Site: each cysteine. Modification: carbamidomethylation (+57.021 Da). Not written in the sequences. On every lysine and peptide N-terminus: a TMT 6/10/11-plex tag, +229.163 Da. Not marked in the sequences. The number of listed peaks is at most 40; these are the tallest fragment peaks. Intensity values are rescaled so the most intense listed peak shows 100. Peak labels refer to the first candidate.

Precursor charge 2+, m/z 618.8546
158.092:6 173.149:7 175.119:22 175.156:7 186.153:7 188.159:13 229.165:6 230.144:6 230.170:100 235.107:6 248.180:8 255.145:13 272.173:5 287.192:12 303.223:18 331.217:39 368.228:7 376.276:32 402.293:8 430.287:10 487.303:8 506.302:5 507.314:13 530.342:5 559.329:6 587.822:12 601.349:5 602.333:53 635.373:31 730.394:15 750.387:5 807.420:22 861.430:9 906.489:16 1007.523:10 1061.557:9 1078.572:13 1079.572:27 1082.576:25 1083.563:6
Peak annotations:
mz,ion
230.170,tag ion
602.333,b4
331.217,b1
376.276,y1
635.373,y3
807.420,y5
303.223,a1
906.489,y6
730.394,b5
507.314,y2
430.287,b2
861.430,b6
487.303,b3
402.293,a2
Possible sequences:
- TVGDQMK (prob. 0.99)
Explained intensity: 59%
Bonds covered: 6 of 6
Stretches of unproven order: none

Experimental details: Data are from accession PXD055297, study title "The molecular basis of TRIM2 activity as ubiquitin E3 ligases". The study's record names Homo sapiens and Mus musculus. Recorded for this sample: method: TMT isobaric labelling, high pH reversed-phase fractionation, nanoLC-MS/MS DDA; fraction: fraction 11. For digestion, trypsin was used. Dissociation method: HCD.